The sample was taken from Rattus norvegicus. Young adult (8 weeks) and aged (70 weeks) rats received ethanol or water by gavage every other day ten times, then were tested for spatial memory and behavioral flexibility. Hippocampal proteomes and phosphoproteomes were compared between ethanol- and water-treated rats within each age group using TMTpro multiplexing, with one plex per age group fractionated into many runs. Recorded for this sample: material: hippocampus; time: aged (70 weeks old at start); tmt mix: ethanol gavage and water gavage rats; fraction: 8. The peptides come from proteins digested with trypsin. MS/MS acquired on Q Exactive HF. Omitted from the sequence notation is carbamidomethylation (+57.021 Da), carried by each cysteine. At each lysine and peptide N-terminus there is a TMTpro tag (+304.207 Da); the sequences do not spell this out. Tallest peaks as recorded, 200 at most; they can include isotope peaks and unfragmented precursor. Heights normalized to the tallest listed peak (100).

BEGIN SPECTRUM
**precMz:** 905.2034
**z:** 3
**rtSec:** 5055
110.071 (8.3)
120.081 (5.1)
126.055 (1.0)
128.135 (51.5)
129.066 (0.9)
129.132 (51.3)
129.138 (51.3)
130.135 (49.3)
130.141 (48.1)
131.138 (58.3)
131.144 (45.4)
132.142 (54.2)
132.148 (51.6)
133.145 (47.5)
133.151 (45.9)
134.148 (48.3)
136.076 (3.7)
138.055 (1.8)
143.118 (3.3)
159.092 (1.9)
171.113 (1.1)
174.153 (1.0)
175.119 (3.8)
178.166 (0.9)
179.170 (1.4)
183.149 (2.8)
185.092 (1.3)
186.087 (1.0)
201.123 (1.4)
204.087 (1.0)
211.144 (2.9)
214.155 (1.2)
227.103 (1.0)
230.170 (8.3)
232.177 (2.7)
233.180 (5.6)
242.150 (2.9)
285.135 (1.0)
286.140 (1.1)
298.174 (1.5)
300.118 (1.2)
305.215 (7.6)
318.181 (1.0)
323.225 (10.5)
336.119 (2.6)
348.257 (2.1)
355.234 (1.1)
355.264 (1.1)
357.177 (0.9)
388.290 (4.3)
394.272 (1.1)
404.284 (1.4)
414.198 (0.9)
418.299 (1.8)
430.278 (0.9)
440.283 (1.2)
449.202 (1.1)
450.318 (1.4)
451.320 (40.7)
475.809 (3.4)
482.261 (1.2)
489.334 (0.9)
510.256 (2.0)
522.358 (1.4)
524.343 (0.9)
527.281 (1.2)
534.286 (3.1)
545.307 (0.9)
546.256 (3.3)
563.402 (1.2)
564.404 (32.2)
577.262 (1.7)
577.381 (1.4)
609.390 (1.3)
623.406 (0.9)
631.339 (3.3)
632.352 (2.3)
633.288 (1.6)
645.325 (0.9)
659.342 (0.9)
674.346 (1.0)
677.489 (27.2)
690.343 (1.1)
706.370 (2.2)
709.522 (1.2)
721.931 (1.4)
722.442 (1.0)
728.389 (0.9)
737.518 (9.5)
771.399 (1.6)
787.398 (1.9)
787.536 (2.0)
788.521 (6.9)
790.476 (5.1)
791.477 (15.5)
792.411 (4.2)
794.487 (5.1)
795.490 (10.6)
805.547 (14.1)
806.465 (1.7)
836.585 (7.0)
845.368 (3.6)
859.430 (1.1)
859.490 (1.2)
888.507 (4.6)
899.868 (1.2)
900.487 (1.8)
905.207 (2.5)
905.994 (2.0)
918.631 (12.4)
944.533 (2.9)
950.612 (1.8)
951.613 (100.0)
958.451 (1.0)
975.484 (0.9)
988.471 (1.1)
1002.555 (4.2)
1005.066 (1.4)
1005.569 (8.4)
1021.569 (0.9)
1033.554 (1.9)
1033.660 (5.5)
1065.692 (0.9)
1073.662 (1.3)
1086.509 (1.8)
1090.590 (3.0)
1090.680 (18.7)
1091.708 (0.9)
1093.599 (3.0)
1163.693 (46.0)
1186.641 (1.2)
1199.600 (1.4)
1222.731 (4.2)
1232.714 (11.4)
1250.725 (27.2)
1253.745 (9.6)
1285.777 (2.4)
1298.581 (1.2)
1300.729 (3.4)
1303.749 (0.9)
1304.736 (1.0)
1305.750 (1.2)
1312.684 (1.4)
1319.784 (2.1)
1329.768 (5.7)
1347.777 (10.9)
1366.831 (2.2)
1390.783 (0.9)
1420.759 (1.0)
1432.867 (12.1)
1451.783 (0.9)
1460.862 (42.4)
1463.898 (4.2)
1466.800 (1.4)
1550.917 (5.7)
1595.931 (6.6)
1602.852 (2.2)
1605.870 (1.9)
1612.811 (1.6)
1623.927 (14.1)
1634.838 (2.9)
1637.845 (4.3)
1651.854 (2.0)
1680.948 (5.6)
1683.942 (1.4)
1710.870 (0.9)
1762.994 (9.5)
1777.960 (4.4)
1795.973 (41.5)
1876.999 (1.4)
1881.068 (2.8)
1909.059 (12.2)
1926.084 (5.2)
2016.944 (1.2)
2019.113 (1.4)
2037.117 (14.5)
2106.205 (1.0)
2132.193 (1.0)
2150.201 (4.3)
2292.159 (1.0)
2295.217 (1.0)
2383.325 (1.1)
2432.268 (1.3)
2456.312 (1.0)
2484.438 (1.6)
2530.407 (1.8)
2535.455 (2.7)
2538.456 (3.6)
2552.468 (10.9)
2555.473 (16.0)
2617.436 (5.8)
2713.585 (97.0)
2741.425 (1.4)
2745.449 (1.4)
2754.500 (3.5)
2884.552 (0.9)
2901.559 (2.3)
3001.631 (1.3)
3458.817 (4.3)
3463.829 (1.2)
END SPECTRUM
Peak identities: 451.320 -> y1 | 564.404 -> y2 | 677.489 -> y3 | 805.547 -> y4 | 918.631 -> y5 | 1033.660 -> y6 | 1090.680 -> y7 | 1253.745 -> y8 | 1366.831 -> y9 | 1550.917 -> y11 | 1762.994 -> y13 | 737.518 -> b1 | 836.585 -> b2 | 951.613 -> b3 | 1163.693 -> b5 | 1250.725 -> b6 | 1347.777 -> b7 | 1460.862 -> b8 | 1623.927 -> b9 | 1680.948 -> b10 | 1795.973 -> b11 | 1909.059 -> b12 | 2037.117 -> b13 | 2150.201 -> b14 | 787.536 -> y4-H2O | 788.521 -> y4-NH3 | 1073.662 -> y7-NH3 | 1232.714 -> b6-H2O | 1329.768 -> b7-H2O | 721.931 -> b8-H2O^2+ | 1777.960 -> b11-H2O | 2019.113 -> b13-H2O | 2132.193 -> b14-H2O | 709.522 -> a1 | 1222.731 -> a6 | 1319.784 -> a7 | 1432.867 -> a8 | 1595.931 -> a9 | 1881.068 -> a12 | 905.207 -> precursor^3+ | 2713.585 -> precursor | 183.149 -> internal-PL-CO | 185.092 -> internal-SP | 211.144 -> internal-PL | 214.155 -> internal-LQ-CO | 242.150 -> internal-LQ | 286.140 -> internal-GDL | 298.174 -> internal-SPL | 300.118 -> internal-PDS | 336.119 -> internal-YGD | 355.234 -> internal-LQL | 357.177 -> internal-DLQ | 414.198 -> internal-GDLQ | 449.202 -> internal-LYGD | 510.256 -> internal-PDSPL | 546.256 -> internal-PLYGD | 659.342 -> internal-PLYGDL | 136.076 -> immonium Y | 305.215 -> whole tag | 128.135 -> tag reporter | 129.132 -> tag reporter | 129.138 -> tag reporter | 130.135 -> tag reporter | 130.141 -> tag reporter | 131.138 -> tag reporter | 131.144 -> tag reporter | 132.142 -> tag reporter | 132.148 -> tag reporter | 133.145 -> tag reporter | 133.151 -> tag reporter | 134.148 -> tag reporter
Putative peptide: KVDPDSPLYGDLQLLK (0.99)
Modified residues: only the fixed ones; Chemical formula: C106[13C]21H208N22[15N]6O35; Monoisotopic mass: 2712.5884 Da; Precursor error: +0.0 ppm; Cleavages seen: 14 of 15; Species: Rattus norvegicus; Stretches of unproven order: P4-D5